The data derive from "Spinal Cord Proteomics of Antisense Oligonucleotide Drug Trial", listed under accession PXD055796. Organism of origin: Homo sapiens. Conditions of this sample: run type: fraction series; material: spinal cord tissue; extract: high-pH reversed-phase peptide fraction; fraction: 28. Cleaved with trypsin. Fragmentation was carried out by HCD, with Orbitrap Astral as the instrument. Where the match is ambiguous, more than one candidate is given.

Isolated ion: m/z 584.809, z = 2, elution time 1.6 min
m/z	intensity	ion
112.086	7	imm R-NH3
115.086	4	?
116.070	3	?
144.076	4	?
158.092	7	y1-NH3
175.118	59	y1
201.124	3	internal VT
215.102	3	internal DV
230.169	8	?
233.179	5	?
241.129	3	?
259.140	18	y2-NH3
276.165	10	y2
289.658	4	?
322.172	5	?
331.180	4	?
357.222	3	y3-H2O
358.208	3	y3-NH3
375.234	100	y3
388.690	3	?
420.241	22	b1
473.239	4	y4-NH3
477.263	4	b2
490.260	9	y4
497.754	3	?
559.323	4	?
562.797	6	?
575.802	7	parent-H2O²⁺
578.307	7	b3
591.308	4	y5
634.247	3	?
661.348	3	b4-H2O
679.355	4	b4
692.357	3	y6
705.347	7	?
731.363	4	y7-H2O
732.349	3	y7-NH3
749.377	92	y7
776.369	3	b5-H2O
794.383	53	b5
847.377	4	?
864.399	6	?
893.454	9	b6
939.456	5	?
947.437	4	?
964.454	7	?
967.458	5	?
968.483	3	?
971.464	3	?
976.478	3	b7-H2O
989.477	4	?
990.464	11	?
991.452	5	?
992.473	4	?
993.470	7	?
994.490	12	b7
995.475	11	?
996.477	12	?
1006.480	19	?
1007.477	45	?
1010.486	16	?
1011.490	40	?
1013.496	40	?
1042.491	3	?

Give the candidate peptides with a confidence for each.
#1 (tmtpro)-DGTTDVTR 0.99

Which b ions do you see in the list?
b1, b2, b3, b4, b5, b6 and b7.